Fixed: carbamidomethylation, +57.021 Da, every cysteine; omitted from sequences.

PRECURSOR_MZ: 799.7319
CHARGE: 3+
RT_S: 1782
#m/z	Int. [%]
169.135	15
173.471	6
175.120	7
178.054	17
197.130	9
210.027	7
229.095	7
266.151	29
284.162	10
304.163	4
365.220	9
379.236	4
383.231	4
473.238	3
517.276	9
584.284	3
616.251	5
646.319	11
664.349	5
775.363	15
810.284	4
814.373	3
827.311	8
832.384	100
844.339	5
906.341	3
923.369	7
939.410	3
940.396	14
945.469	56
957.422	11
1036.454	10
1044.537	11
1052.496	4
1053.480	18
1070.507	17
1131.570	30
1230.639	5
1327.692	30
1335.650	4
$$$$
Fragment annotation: y(1) 175.120 | y(2) 304.163 | y(4) 517.276 | y(5) 646.319 | y(6) 775.363 | y(7) 832.384 | y(8) 945.469 | y(8)(2+) 473.238 | y(9) 1044.537 | y(10) 1131.570 | y(11) 1230.639 | y(12) 1327.692 | y(12)(2+) 664.349 | b(2) 229.095 | b(5) 616.251 | b(8) 844.339 | b(9) 957.422 | b(10) 1070.507 | y(7)-H2O 814.373 | b(8)-NH3 827.311 | b(9)-H2O 939.410 | b(9)-NH3 940.396 | b(10)-H2O 1052.496 | b(10)-NH3 1053.480 | b(13)-H2O 1335.650 | internal PV-CO 169.135 | internal PV 197.130 | internal PVS-H2O 266.151 | internal PVS 284.162 | internal PVSV 383.231
Candidate: NNSNWNGGILPVSVIGEENVER - very strong, 99%
Modified residues: none | Calculated mass: 2396.1721 Da | Precursor error: +0.8 ppm | Cleavages seen: 15 of 21 | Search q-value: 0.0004 | Neutral mass: 2396.174 Da | Residues the ladder does not order: S3-W5, N6-G8, N19-V20

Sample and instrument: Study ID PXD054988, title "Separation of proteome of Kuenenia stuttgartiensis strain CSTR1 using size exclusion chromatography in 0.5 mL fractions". organism=Candidatus Kuenenia stuttgartensis. Experimental condition: run type: fraction series; strain: CSTR1; material: cell extract; extract: size exclusion fraction F18 (0.5 mL); fraction: F18. Proteins were subjected to digestion with trypsin. How were the spectra acquired? On Orbitrap Fusion, using HCD.